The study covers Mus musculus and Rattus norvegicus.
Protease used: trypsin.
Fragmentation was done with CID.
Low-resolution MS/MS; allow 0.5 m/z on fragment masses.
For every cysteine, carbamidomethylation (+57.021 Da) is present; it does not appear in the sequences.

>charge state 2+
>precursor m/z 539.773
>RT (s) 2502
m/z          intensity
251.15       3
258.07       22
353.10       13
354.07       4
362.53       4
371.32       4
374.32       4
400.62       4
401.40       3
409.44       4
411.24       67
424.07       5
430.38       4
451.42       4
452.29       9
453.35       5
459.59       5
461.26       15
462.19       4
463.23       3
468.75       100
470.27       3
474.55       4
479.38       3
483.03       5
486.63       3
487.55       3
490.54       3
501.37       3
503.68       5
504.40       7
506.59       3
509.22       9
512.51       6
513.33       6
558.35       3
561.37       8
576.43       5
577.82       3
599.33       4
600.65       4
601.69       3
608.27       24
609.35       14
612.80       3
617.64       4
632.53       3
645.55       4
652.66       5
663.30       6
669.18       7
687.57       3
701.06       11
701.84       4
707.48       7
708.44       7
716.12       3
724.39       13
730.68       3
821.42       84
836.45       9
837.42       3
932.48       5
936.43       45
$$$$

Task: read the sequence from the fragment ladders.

Precursor at m/z 539.773 and 2+, hence neutral mass 1077.531 Da.

From a start of water plus a proton (19.018), the y ions read from the C-terminal end:
y(n) 561.37: +542.35 = an unassigned stretch
y(n) 724.39: +163.02 = Y
y(n) 821.42: +97.03 = P
y(n) 936.43: +115.01 = D
Delta mass, final y ion to intact peptide (MH+): 142.11 = a gap consistent with A + A

b series, reading in from the N-terminus, initial value a proton (1.007):
b(n) 258.07: +257.06 = a gap that could be A + W, or C(+57.02) + P, or E + K/Q, or R + T
b(n) 932.48: +674.41 = an unassigned stretch
From the last b ion to the whole peptide (MH+ - H2O): 128.05 = K/Q

Between the cleavages of b 932.48 and y 561.37, by the precursor mass: 414.30 = an unassigned stretch

Result: {142.11}DPY{414.30}(K/Q), incomplete where a mass is shown.

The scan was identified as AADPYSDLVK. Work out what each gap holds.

Gap 142.11 -> AA (142.074)
Gap 414.30 -> SDLV (414.211)
The whole peptide comes to 1077.534 Da, against 1077.531 measured.

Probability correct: 99%
Peak annotations:
468.75,y8++
821.42,y7
411.24,y7++
936.43,y8
258.07,b3
724.39,y6
561.37,y5
932.48,b9